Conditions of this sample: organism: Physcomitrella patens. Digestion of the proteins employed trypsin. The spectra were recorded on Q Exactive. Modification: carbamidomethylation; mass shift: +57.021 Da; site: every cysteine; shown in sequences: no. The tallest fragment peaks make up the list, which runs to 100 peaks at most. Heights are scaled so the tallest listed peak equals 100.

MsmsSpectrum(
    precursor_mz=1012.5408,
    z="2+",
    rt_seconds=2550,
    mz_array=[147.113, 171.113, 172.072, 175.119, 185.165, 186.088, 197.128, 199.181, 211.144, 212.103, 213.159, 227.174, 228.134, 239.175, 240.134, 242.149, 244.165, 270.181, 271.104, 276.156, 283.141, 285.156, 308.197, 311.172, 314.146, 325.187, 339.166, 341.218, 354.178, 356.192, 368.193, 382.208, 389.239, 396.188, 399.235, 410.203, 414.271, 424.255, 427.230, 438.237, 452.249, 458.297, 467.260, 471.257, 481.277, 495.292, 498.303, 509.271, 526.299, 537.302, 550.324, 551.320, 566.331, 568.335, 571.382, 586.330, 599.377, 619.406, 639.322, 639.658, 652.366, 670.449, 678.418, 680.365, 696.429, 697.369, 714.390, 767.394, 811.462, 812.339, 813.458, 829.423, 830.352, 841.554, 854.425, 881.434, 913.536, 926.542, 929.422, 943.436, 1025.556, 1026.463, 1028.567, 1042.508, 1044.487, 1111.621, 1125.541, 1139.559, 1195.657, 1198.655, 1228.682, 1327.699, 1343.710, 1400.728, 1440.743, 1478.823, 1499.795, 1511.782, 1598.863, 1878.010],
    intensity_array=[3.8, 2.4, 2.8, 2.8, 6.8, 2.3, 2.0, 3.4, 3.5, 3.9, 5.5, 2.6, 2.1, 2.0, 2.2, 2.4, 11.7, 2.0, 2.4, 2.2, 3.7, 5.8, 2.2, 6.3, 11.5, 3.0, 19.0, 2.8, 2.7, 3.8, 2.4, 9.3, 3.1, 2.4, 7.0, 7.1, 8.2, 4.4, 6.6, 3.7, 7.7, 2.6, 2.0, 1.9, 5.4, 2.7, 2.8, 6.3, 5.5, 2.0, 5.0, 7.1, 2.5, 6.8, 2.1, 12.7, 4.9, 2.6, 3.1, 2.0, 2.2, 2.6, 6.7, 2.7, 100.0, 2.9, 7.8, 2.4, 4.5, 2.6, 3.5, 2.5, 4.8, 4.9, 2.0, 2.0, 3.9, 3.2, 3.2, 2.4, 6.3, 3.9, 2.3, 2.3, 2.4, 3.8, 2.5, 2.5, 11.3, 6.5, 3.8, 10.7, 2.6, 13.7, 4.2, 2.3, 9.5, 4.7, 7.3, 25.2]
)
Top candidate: IVAGTAANMGIDVDPPLLEK (99%)
PTMs: none; Formula: C89H150N22O29S; Calculated monoisotopic mass: 2023.0660 Da; Error: +0.5 ppm; Explained intensity: 33%; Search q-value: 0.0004; Precursor neutral mass: 2023.067 Da; Stretches of unproven order: I1-V2, A3-G4, T5-A6, N8-M9, G10-I11, D12-V13, P16-L17
Fragment ions:
147.11,y1+
276.16,y2+
389.24,y3+
599.38,y5+
696.43,y6+
811.46,y7+
1025.56,y9+
1195.66,y11+
1440.74,y13+
1511.78,y14+
213.16,b2+
341.22,b4+
829.42,b9+
678.42,y6-H2O+
424.26,b5-H2O+
495.29,b6-H2O+
566.33,b7-H2O+
185.17,a2+
228.13,internal VAG
308.20,internal PPL
550.32,internal PPLLE